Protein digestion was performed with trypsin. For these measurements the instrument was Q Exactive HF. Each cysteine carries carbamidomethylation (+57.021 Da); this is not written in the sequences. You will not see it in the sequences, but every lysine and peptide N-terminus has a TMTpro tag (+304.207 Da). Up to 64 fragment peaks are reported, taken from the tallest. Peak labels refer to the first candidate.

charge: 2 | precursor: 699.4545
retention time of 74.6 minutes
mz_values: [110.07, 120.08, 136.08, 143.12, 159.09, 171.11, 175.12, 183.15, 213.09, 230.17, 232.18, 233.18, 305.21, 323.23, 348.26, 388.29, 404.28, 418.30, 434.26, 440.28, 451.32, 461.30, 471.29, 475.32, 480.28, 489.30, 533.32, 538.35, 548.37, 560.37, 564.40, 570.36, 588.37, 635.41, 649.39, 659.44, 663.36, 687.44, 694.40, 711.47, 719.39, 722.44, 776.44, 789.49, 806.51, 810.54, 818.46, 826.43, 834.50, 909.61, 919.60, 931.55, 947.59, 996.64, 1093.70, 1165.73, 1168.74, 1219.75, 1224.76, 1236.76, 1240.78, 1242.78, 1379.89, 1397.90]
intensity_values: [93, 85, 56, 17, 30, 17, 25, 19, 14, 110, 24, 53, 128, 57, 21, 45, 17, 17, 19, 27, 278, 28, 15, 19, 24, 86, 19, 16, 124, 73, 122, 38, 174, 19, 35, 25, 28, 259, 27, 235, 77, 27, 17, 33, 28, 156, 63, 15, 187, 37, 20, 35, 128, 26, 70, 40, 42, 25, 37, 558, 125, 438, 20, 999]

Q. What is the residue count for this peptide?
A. 7 residues in total.

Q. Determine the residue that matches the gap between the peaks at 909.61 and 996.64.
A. A residue mass of 87.03, that of serine (S), matches the observed gap of 87.03.

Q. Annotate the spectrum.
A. F immonium at 120.08, tag ion at 305.21, y(1) at 451.32, a(2) at 461.30, b(2)-18 at 471.29, b(2) at 489.30, a(3) at 560.37, y(2) at 564.40, b(3)-18 at 570.36, b(3) at 588.37, a(4) at 659.44, b(4) at 687.44, y(3) at 711.47, a(5) at 806.51, y(4) at 810.54, b(5) at 834.50, y(5) at 909.61, a(6) at 919.60, b(6) at 947.59, y(6) at 996.64, precursor at 1397.90

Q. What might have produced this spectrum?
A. PSVVFLK (confidence 0.99)

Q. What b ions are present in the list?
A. b2, b3, b4, b5 and b6.